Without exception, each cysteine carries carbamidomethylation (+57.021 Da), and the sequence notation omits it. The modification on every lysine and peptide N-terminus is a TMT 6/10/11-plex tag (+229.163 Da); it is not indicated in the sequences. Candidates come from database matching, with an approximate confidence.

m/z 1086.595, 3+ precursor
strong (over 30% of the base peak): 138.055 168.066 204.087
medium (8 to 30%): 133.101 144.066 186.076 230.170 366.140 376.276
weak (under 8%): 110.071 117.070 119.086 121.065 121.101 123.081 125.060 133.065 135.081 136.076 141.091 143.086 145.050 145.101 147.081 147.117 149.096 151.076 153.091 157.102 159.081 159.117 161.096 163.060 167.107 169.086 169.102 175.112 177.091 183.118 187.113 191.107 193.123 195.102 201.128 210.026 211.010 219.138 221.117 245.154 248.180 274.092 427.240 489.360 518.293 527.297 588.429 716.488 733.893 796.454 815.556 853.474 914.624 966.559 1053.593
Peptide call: GHASTLGLSLNEGVTSESDCVVVQVLK (probable, 90%)
Monoisotopic mass: 3256.7379 Da
Matched intensity: 18%
Organism: Mus musculus
Stretches of unproven order: G1-L6, L10-G13, V14-V21
Fragment annotation: 110.071 is immonium H; 230.170 is whole tag; 376.276 is y1; 427.240 is b7++; 489.360 is y2; 518.293 is b9-H2O++; 527.297 is b9++; 588.429 is y3; 716.488 is y4; 733.893 is b13++; 796.454 is b6; 815.556 is y5; 853.474 is b7; 914.624 is y6; 966.559 is b8; 1053.593 is b9

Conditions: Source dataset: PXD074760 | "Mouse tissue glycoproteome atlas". Sample from Mus musculus. Sample conditions: strain: C57BL/6N; material: small intestine; extract: glycopeptide enriched (ZIC-HILIC); sex: 5 male and 5 female mice plus pooled reference in one TMT set. Digestion: trypsin. MS instrument: Orbitrap Exploris 240 | fragmentation: HCD.